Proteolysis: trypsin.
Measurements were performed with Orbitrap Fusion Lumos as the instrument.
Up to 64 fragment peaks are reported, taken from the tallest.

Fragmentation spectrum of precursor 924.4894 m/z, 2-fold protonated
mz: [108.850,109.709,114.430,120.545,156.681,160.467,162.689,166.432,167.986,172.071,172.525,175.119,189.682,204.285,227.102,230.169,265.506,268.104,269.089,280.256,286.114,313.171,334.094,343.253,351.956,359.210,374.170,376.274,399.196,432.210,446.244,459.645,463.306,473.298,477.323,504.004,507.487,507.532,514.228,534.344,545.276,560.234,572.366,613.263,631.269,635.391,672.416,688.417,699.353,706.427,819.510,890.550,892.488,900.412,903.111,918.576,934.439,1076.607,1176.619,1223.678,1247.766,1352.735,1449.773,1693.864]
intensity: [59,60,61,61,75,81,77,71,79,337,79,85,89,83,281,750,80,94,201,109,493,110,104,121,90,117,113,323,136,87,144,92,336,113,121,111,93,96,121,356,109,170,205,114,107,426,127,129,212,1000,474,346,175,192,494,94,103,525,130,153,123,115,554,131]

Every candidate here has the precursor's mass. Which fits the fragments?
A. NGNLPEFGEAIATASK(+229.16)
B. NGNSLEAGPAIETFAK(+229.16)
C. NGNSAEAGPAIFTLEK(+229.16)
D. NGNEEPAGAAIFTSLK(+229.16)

Which one? A, NGNLPEFGEAIATASK(+229.16). Matching b and y ions: 13 for A, 3 for B, 3 for C and 3 for D.

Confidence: 0.99
Matched peaks: 376.274 [y1], 463.306 [y2], 534.344 [y3], 635.391 [y4], 706.427 [y5], 819.510 [y6], 890.550 [y7], 1076.607 [y9], 1223.678 [y10], 1449.773 [y12], 172.071 [b2], 286.114 [b3], 399.196 [b4], 688.417 [y5-H2O], 268.104 [b3-H2O], 269.089 [b3-NH3], 227.102 [int(PE)], 374.170 [int(PEF)], 560.234 [int(PEFGE)], 631.269 [int(PEFGEA)], 230.169 [intact tag]